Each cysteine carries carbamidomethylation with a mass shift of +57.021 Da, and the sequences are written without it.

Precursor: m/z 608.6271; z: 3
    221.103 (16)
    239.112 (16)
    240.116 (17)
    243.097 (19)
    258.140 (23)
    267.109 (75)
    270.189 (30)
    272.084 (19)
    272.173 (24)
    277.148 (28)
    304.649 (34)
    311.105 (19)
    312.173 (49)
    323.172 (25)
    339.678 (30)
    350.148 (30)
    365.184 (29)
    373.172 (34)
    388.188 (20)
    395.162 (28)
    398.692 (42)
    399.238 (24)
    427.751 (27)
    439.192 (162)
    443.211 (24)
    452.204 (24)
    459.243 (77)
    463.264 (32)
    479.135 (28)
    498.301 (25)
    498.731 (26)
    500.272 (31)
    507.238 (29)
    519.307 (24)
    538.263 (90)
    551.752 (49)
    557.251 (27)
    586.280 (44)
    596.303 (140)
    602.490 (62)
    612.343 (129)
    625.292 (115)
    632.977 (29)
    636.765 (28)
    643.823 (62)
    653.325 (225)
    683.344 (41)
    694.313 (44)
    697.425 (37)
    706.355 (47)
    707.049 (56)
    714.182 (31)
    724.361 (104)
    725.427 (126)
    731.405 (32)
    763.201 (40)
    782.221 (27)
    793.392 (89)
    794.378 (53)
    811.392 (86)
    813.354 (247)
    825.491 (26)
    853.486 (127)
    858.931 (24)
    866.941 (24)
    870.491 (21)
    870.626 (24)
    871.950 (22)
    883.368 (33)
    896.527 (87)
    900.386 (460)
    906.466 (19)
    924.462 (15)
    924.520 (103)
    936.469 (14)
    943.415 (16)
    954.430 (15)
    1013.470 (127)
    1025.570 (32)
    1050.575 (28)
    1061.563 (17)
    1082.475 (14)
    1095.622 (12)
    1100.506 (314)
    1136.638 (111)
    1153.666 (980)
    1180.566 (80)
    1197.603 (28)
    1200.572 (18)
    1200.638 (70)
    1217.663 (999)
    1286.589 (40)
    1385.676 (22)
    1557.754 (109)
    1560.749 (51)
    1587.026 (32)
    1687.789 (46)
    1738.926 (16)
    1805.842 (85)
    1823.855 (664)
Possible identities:
1. HETAVSVSLSCGHFHR	99%
Precursor mass error: +3.4 ppm
Backbone bonds with an ion: 12 of 15
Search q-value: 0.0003
Taxon: Mus musculus
Precursor neutral mass: 1822.859 Da
Stretches of unproven order: H1-E2, T3-A4, H15-R16
Peak identities: 239.112 (a2) | 267.109 (b2) | 312.173 (y2) | 350.148 (b3-18) | 439.192 (b4) | 459.243 (y3) | 498.731 (y8-17(2+)) | 507.238 (y8(2+)) | 538.263 (b5) | 596.303 (y4) | 625.292 (b6) | 653.325 (y5) | 706.355 (b7-18) | 724.361 (b7) | 811.392 (b8) | 813.354 (y6) | 883.368 (y7-17) | 900.386 (y7) | 906.466 (b9-18) | 1013.470 (y8) | 1100.506 (y9) | 1286.589 (y11) | 1385.676 (y12) | 1557.754 (y14) | 1823.855 (parent)

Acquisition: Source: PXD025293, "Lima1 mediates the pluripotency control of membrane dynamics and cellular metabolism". The material is from Mus musculus. Recorded for this sample: treatment: proximity-dependent biotinylation of Lima1 interactors; extract: anti-biotin antibody enrichment of biotinylated peptides. Peptides were generated by digestion with trypsin. Acquired on timsTOF Pro. Charge deconvolution was applied to those fragments whose charge was readable.